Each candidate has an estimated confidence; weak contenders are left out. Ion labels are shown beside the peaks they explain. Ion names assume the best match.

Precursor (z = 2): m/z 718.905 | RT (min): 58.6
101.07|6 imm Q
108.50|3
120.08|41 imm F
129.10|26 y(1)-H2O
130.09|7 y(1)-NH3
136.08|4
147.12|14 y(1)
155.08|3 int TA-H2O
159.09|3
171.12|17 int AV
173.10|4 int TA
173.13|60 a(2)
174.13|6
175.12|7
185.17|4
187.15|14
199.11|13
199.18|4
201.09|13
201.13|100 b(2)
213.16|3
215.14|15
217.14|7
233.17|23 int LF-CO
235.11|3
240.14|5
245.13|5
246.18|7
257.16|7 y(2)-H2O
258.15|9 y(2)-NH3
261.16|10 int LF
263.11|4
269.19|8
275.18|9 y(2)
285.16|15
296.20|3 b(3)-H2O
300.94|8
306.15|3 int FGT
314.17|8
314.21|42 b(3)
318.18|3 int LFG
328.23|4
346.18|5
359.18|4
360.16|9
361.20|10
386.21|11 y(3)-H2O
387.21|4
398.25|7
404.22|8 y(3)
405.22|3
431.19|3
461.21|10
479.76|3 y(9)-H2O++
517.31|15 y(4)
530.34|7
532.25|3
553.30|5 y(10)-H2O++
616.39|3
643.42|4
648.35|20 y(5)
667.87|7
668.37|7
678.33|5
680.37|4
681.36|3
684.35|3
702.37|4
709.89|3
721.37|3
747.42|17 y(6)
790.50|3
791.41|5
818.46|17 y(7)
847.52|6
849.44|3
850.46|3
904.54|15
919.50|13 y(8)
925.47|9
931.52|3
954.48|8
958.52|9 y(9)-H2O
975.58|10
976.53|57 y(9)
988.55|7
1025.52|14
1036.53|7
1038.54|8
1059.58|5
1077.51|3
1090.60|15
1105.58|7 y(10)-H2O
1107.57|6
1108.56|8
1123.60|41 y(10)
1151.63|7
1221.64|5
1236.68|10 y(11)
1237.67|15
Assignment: SLLFGTAVMLEQK (99%)
Modifications: none
Share of listed intensity explained: 59%
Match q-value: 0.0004
Probable co-eluting peptide: AELVAYLTTDWR, charge 2, m/z 719.38; its peaks: 175.12 (y(1)) | 314.17 (b(3)) | 361.20 (y(2)) | 678.33 (y(5)) | 791.41 (y(6)) | 954.48 (y(7)) | 1025.52 (y(8)) | 1237.67 (y(10))

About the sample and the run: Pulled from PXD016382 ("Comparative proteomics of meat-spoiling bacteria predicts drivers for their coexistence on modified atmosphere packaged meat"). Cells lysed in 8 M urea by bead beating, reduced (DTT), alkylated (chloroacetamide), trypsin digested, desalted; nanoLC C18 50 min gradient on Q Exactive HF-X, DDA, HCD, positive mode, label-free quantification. Sample details: material: bacterial cells; medium: meat simulation medium; time: exponential growth phase. Digestion was done with trypsin. The measurements used Q Exactive HF-X as the mass spectrometer and HCD for fragmentation.